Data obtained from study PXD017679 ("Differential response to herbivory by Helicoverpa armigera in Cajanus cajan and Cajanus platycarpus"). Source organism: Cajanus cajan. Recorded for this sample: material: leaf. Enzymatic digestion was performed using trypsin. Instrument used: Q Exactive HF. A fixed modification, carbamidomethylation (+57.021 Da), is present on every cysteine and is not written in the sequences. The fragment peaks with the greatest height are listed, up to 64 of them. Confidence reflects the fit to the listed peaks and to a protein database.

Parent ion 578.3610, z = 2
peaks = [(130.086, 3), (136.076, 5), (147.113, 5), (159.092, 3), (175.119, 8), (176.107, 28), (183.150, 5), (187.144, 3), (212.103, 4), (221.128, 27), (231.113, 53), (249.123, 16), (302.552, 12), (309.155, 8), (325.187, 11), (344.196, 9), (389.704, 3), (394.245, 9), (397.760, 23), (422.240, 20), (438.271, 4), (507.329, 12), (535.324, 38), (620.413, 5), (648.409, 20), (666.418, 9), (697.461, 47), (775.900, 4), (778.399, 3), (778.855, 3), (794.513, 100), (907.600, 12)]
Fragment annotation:
ion	m/z
y1	147.113
y6	697.461
y7	794.513
y7^2+	397.760
y8	907.600
b2	249.123
y1-NH3	130.086
b2-H2O	231.113
b3-H2O	344.196
a2	221.128
int PN	212.103
int PPN	309.155
int PNL	325.187
int LPPN	422.240
int PNLL	438.271
int PPNLL	535.324
int PPNLLL	648.409
Possible peptides:
1. FTLPPNLLLK, 90%
Theoretical neutral mass: 1154.7063 Da
Mass error: +1.0 ppm
Backbone bonds with an ion: 4 of 9
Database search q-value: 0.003
Source protein: (S)-2-hydroxy-acid oxidase (KK1_037551, A0A151RF01)
Location: 173-182
Precursor neutral mass: 1154.707 Da
Stretches of unproven order: F1-T2, P5-L9